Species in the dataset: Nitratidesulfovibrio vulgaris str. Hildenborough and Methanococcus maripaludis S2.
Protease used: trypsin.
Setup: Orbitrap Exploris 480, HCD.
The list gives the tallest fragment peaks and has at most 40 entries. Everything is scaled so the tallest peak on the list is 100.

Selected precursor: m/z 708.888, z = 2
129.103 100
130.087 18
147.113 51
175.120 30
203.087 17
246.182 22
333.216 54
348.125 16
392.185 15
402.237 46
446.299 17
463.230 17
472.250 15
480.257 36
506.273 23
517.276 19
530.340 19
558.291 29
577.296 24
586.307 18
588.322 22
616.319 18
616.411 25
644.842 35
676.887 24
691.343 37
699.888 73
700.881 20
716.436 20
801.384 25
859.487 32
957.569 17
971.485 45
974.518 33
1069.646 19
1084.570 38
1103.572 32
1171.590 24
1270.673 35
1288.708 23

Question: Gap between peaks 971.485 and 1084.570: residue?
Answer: Difference 113.085, in line with leucine or isoleucine (L/I) (residue mass 113.084).

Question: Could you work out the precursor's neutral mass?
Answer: Computed: 1415.761 Da. Method: (m/z − 1.00728) × 2.

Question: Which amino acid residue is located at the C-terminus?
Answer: K (lysine).

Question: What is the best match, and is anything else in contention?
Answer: KGKEDGADGIISVK (prob. 90%)

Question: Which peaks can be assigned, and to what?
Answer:
147.113,y1
246.182,y2
333.216,y3
446.299,y4
616.411,y6
859.487,y9
974.518,y10
1103.572,y11
644.842,y13++
558.291,b5
801.384,b8
971.485,b10
1084.570,b11
1171.590,b12
586.307,b12++
1270.673,b13
129.103,y1-H2O
130.087,y1-NH3
392.185,b8-H2O++
577.296,b12-H2O++
699.888,prec-H2O++

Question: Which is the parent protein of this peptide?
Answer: Heavy metal-binding domain-containing protein (MMP0025, Q6M192, Methanococcus maripaludis), residues 48 to 61.

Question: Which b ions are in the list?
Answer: b5, b8, b10, b11, b12 and b13.

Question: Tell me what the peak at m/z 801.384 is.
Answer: The identity of the m/z 801.384 peak is b8: the first 8 residues (KGKEDGAD), charge 1+.

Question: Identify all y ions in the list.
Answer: y1, y2, y3, y4, y6, y9, y10, y11 and y13.